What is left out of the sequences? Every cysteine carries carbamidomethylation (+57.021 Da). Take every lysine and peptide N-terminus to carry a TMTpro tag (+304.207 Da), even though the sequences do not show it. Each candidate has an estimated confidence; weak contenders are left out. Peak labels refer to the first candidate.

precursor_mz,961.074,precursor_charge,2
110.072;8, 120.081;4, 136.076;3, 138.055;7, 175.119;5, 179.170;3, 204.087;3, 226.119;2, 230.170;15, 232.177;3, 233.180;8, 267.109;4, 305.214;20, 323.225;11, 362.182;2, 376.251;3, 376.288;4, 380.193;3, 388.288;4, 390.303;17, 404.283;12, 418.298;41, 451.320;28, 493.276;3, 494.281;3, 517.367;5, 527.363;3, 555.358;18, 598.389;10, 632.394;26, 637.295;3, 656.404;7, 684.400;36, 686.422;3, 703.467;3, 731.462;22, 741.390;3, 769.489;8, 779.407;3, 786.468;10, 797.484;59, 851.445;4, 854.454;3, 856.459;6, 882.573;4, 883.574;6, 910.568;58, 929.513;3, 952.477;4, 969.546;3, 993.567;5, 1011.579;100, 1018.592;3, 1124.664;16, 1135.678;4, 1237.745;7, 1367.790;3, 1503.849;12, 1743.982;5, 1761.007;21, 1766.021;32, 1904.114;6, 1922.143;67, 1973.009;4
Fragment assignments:
ion	m/z
immonium H	110.07
immonium F	120.08
PQ internal	226.12
HE internal	267.11
tag ion	305.21
HEL-H2O internal	362.18
HEL internal	380.19
a(1)	390.30
b(1)	418.30
y(1)	451.32
HELL internal	493.28
a(2)	527.36
b(2)	555.36
y(2)	598.39
a(3)	656.40
b(3)	684.40
a(4)	769.49
y(4)	786.47
b(4)	797.48
a(5)	882.57
b(5)	910.57
y(6)-H2O	993.57
y(6)	1011.58
y(7)	1124.66
b(7)	1135.68
y(8)	1237.75
y(10)	1503.85
Match: IHELLPQTSFK
Conf.: 99%
Modifications: only the fixed ones
Molecular formula: C77[13C]14H147N17[15N]4O23
Cleavages seen: 8 of 10
Protein match: Eukaryotic translation initiation factor 4E type 3 (EIF4E3, A0A9F2R0P7)
Protein positions: 195-205
Protein's organism: Python bivittatus
Precursor neutral mass: 1920.133 Da
Residues whose order the peaks leave open: P6-Q7, T8-S9

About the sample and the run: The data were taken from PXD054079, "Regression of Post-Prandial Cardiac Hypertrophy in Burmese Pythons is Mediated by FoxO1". Sample origin: Python bivittatus. Experimental condition: material: heart ventricle tissue; mixed: pooled feeding timepoints (TMT multiplex). For digestion, trypsin was used. These spectra were measured on Q Exactive HF-X. Where isotope peaks gave a fragment's charge, it was converted to its singly charged m/z.